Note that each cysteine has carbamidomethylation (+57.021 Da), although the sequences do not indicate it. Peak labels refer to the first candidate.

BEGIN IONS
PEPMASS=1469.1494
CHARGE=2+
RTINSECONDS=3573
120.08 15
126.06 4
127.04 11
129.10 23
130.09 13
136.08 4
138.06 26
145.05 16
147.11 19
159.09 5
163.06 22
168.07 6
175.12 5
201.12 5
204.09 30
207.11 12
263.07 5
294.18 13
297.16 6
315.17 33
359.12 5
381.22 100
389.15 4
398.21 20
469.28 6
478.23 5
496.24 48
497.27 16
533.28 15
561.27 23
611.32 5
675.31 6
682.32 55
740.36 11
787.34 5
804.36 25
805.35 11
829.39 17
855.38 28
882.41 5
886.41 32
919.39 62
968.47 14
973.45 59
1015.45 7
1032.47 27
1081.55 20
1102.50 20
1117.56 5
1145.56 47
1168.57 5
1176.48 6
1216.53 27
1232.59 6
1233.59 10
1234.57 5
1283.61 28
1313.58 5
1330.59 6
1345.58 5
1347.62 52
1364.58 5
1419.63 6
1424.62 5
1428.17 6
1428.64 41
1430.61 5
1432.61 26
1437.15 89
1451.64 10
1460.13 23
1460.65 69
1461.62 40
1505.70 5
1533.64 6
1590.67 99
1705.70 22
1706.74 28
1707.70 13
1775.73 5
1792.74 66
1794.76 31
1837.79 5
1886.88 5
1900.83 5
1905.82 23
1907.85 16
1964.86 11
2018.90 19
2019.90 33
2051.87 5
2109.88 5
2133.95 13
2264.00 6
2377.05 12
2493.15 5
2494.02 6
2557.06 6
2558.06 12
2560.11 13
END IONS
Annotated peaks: y_1+ +K at 147.11, y_2+ +F at 294.18, y_3+ +S at 381.22, y_4+ +D at 496.24, y_5+ +W at 682.32, y_6+ +F at 829.39, y_7+ +G at 886.41, y_8+ +S at 973.45, y_9+ +E at 1102.50, y_10+ +N at 1216.53, y_11+ +E at 1345.58, y_12+ +S at 1432.61, y_13+ +T at 1533.64, y_14+ +G at 1590.67, y_15+ +D at 1705.70, y_16+ +S at 1792.74, y_17+ +L at 1905.82, y_18+ +L at 2018.90, y_19+ +D at 2133.95, y_21+ +NE at 2377.05, b_3+ +KAD at 315.17, b_5+ +M(ox)V at 561.27, b_6+ +N at 675.31, b_7+ +E at 804.36, b_8+ +D at 919.39, b_9+ +L at 1032.47, b_10+ +L at 1145.56, b_11+ +S at 1232.59, b_12+ +D at 1347.62, b_14+ +GT at 1505.70, b_18+ at 1964.86, b_19+ +S at 2051.87, b_23+ at 2557.06, y_1-H2O+ at 129.10, y_1-NH3+ at 130.09, y_4-H2O+ at 478.23, y_16-NH3+ at 1775.73, b_3-H2O+ at 297.16, b_4-CH4SO+ at 398.21, b_6-CH4SO+ at 611.32, b_7-CH4SO+ at 740.36, b_7-NH3+ at 787.34, b_9-CH4SO+ at 968.47, b_9-NH3+ at 1015.45, b_10-CH4SO+ at 1081.55, b_12-CH4SO+ at 1283.61, b_12-NH3+ at 1330.59, a_5+ at 533.28, a_10+ at 1117.56, precursor-CH4SO++ at 1437.15, precursor-H2O++ at 1460.13, precursor-NH3++ at 1460.65, int(LS) at 201.12, int(DM(ox)) at 263.07, int(NED) at 359.12, int(WDS) at 389.15, immonium F at 120.08, immonium W at 159.09, y_18+ 13C at 2019.90, b_23+ 13C at 2558.06
Shortlist:
#1 KADM(ox)VNEDLLSDGTSENESGFWDSFK | almost certain, 99%
Molecular formula: C125H185N31O49S | Calculated mass: 2936.2658 Da | Error: +6.3 ppm | Intensity explained: 75% | Protein's organism: Homo sapiens | Precursor neutral mass: 2936.284 Da

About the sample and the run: Material from Homo sapiens was analysed. Peptides were produced with trypsin as the protease. MS2 fragmentation method: HCD.